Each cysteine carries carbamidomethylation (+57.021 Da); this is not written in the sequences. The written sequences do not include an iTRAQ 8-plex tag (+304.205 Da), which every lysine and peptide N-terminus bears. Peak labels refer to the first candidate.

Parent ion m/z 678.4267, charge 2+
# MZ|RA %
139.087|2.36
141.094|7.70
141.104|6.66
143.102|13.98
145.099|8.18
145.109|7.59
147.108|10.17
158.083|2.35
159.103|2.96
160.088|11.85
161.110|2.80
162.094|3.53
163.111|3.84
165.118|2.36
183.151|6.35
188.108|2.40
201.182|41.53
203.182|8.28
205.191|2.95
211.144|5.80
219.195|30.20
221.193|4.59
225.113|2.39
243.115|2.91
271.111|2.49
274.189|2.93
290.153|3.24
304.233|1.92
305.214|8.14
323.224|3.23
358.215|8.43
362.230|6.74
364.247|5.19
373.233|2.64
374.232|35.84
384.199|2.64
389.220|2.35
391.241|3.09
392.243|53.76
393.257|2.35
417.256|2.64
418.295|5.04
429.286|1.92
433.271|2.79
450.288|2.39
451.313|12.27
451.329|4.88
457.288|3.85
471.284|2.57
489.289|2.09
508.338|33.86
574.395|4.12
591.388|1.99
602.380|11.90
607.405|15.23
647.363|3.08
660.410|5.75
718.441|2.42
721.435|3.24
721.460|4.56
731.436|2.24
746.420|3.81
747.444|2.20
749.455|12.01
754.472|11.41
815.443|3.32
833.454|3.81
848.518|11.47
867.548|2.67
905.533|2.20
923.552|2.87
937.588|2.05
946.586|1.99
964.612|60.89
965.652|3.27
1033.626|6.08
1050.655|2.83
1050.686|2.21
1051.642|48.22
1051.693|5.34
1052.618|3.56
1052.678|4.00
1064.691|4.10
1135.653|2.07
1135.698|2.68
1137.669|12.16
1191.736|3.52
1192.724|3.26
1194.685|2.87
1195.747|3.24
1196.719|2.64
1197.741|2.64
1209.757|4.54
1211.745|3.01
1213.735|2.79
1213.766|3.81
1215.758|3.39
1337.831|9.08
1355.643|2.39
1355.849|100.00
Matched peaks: 364.247 [a(1)], 392.243 [b(1)], 451.313 [y(1)], 471.284 [b(2)-H2O], 489.289 [b(2)], 508.338 [y(2)], 574.395 [a(3)], 602.380 [b(3)], 607.405 [y(3)], 731.436 [b(4)-H2O], 749.455 [b(4)], 754.472 [y(4)], 848.518 [b(5)], 867.548 [y(5)], 905.533 [b(6)], 964.612 [y(6)], 1355.849 [precursor]
Candidate: SPLFVGK - 85%; alternatively SPIFVGK - 10%
Molecular formula: C50[13C]14H106N14[15N]2O15
Calculated mass: 1354.8434 Da
Precursor mass error: -3.4 ppm
Bond coverage: 6 of 6
Precursor neutral mass: 1354.839 Da
Stretches of unproven order: none

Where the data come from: The sample was taken from Mus musculus. Sample details: material: cultured fibroblast cells; time: 24 h treatment; medium: DMEM with 10% fetal bovine serum; mixed in run: normal NIH-3T3 and Ras-transformed NIH-3T3 cells treated with vehicle (DMSO), geldanamycin, PU-H71 or pochoxime A. The protease used was trypsin. The measurements were made on TripleTOF 5600.